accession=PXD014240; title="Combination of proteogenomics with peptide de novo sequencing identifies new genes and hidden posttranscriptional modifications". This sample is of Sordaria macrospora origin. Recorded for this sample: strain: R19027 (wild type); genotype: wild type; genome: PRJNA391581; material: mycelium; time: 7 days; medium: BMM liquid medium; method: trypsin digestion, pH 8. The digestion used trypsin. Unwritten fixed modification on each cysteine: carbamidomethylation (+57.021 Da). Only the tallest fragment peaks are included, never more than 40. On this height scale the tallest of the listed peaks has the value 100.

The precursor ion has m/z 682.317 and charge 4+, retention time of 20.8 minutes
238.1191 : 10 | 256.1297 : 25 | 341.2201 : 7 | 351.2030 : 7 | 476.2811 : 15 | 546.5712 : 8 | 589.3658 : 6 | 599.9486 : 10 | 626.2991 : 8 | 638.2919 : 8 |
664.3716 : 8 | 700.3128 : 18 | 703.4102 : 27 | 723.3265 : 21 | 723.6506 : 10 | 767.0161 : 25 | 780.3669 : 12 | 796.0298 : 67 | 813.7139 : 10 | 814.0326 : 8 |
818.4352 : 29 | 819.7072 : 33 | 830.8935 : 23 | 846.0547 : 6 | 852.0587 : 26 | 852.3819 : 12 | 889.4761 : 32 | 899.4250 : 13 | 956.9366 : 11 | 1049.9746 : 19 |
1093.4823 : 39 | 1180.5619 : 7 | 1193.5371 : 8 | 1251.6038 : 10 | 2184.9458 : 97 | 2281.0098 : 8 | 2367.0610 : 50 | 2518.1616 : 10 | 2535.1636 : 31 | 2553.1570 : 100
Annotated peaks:
476.2811 → y4
589.3658 → y5 +L
703.4102 → y6 +N
818.4352 → y7 +D
889.4761 → y8 +A
1180.5619 → y11 +N(-17.03)GH
1251.6038 → y12 +A
626.2991 → y12 2+
780.3669 → y15 2+ +NGH
830.8935 → y16 2+ +T
899.4250 → y17 2+ +H
599.9486 → y17 3+
956.9366 → y18 2+ +D
638.2919 → y18 3+
1049.9746 → y20 2+ +GE
700.3128 → y20 3+
1093.4823 → y21 2+ +S
767.0161 → y22 3+ +L
1193.5371 → y23 2+ +S
796.0298 → y23 3+
819.7072 → y24 3+ +A
852.0587 → y25 3+ +P
2281.0098 → y22-H2O
238.1191 → int. PAS-H2O
256.1297 → int. PAS
ID: ATPASLSGEDHTNGHAN(-17.03)GHADNLSTLR, 70% or something else, 30%
Measured neutral mass: 2725.239 Da